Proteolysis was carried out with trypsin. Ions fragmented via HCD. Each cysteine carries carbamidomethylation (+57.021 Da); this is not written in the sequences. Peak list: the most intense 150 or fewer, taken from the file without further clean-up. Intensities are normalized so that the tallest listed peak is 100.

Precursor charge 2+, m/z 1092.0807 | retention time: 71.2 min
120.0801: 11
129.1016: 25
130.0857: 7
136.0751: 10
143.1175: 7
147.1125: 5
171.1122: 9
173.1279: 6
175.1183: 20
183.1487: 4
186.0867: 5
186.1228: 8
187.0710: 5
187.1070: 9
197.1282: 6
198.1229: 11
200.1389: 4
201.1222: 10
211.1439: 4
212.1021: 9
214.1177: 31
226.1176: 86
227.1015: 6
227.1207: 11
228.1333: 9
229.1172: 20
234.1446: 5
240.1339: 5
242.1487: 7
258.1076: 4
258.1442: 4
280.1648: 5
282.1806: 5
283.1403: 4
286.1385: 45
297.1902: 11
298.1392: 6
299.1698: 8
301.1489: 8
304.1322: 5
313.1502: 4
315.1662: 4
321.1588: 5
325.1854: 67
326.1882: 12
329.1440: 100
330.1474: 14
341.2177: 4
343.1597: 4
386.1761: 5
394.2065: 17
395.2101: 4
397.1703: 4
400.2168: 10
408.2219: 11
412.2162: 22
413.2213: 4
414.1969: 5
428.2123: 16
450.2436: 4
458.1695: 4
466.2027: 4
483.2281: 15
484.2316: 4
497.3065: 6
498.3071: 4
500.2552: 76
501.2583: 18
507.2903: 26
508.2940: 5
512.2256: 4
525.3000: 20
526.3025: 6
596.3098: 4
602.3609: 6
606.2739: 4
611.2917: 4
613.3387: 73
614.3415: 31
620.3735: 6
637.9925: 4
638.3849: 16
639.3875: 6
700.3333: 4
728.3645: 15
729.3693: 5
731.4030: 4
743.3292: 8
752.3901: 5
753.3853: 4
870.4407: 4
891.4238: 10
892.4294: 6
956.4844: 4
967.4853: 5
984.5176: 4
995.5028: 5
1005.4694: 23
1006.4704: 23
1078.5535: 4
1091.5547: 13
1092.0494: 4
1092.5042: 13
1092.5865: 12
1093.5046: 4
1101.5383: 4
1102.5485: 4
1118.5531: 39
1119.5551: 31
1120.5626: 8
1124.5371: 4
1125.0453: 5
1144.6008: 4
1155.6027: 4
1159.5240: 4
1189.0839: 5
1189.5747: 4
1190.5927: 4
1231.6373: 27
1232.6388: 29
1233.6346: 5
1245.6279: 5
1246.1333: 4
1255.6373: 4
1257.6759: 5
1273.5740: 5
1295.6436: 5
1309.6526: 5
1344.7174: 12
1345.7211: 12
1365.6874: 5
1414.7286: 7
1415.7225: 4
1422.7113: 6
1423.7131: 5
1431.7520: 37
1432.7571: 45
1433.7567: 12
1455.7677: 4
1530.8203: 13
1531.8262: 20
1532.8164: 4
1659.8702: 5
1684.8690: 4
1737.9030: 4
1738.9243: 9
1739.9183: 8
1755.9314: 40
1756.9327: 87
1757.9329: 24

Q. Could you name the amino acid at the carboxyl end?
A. It is arginine (R).

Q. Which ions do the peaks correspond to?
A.
Imm-Y	136.08
y1	175.12
a2	186.12
b2	214.12
a3	301.15
int. QVS	315.17
int. VPQ	325.19
int. VPQ isotope	326.19
b3	329.14
b3 isotope	330.15
int. IIN	341.22
y3-NH3	386.18
a4	400.22
int. PQVS	412.22
int. PQVS isotope	413.22
b4	428.21
y4-NH3	483.23
y4-NH3 isotope	484.23
y4	500.26
y4 isotope	501.26
int. PQVSL	525.30
int. PQVSL isotope	526.30
y5-NH3	596.31
y5	613.34
y5 isotope	614.34
int. PQVSLI	638.38
int. PQVSLI isotope	639.39
y6	728.36
y6 isotope	729.37
b7	752.39
y7	891.42
y7 isotope	892.43
y8	1005.47
y8 isotope	1006.47
y9	1118.55
y9 isotope	1119.56
y9 2nd isotope	1120.56
y10	1231.64
y10 isotope	1232.64
y10 2nd isotope	1233.63
y11	1344.72
y11 isotope	1345.72
y12-NH3	1414.73
y12-NH3 isotope	1415.72
y12	1431.75
y12 isotope	1432.76
y12 2nd isotope	1433.76
b13	1455.77
y13	1530.82
y13 isotope	1531.83
y13 2nd isotope	1532.82
y15	1755.93

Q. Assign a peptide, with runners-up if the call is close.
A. [Carbamyl]-GLDVPQVSLIINYDLPNNR (99%)

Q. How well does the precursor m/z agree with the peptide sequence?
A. With a calculated m/z of 1092.0764, the error comes to +3.9 ppm.

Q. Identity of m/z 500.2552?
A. m/z 500.2552 is assigned as y4, that is, the last 4 residues (PNNR), charge 1+.

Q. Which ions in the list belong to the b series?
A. b2, b3, b4, b7 and b13.